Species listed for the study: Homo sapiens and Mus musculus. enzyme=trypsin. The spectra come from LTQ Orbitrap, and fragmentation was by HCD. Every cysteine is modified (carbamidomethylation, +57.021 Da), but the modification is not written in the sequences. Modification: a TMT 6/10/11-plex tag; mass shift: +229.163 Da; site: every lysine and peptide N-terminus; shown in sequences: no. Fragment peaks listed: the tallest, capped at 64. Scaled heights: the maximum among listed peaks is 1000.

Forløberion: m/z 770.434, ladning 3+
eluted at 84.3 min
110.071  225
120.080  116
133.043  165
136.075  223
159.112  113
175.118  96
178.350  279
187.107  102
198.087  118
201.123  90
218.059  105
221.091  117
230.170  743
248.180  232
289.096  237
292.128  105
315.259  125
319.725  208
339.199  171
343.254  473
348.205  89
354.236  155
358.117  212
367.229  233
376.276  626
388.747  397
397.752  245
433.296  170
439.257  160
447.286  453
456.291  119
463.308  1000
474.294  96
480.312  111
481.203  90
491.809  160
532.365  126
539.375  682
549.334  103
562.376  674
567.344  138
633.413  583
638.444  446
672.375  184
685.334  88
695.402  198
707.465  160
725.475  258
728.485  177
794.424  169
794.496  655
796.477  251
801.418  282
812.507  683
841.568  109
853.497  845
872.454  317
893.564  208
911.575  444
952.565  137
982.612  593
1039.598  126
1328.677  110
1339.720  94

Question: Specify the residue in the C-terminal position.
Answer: Lysine, i.e. K.

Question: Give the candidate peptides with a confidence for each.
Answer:
- LPVVSSVACGASVGYAVSK, 99%

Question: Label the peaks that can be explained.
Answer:
y1: 376.28
y2: 463.31
y3: 562.38
y4: 633.41
y5: 796.48
y6: 853.50
y7: 952.57
y8: 1039.60
b1: 343.25
b3: 539.38
b4: 638.44
b5: 725.48
b6: 812.51
b7: 911.58
b8: 982.61
b5-H2O: 707.47
b6-H2O: 794.50
b7-H2O: 893.56
b12-H2O: 1339.72
a1: 315.26
internal VS-CO: 159.11
internal VS: 187.11
internal CG: 218.06
internal GY: 221.09
internal ACG: 289.10
internal GYA: 292.13
immonium C(cam): 133.04
immonium Y: 136.08
whole tag: 230.17

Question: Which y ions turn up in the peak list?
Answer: y1, y2, y3, y4, y5, y6, y7 and y8.

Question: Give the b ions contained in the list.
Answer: b1, b3, b4, b5, b6, b7 and b8.

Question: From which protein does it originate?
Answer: Regulator of chromosome condensation (Rcc1, Q8VE37, Mus musculus), residues 344 to 362.